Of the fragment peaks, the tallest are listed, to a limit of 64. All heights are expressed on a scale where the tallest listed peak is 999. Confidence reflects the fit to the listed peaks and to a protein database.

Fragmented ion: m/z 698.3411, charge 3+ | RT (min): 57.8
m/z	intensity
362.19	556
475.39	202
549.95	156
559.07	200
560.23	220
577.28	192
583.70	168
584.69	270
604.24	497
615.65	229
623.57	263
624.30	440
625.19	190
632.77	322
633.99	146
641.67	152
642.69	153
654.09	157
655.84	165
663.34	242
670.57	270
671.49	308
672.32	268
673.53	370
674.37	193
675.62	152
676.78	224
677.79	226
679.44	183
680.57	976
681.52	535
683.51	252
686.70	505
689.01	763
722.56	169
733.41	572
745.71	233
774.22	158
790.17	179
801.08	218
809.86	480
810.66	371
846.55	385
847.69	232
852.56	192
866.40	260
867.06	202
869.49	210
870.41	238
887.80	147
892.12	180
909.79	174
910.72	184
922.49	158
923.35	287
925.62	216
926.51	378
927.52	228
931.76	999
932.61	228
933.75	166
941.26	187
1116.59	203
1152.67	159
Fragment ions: y3 +SQK 362.19 | y4 +I 475.39 | y6 +EE 733.41 | y7 +I 846.55 | y16++ 931.76 | b6 673.53 | b7 +T 774.22 | b10 +LTQ 1116.59 | b10++ 559.07 | b11++ +M 624.30 | b13++ +IE 745.71 | b14++ +E 809.86 | b15++ +I 866.40 | b8-H2O 869.49 | b8-NH3 870.41 | b10-H2O++ 549.95 | b14-H2O++ 801.08 | y5 or y10++ 604.24 | b6 iso1 674.37 | y7 iso1 847.69
Leading candidate: (+57.02)-SSPNTETLTQMIEEISQK
Match probability: 50%
Also possible: SSPNTE(+57.02)TLTQMIEEISQK (15%)
The peaks do not settle the modification site.

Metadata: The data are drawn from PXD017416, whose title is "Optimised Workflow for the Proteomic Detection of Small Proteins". Organism: Bacillus subtilis subsp. subtilis str. 168. The sample: strain: 168 trp+; material: cells (intracellular proteins); extract: Lys-C digest; method: LTQ Orbitrap Elite, CID. The method of fragmentation was CID. Fragment tolerance: 0.5 m/z.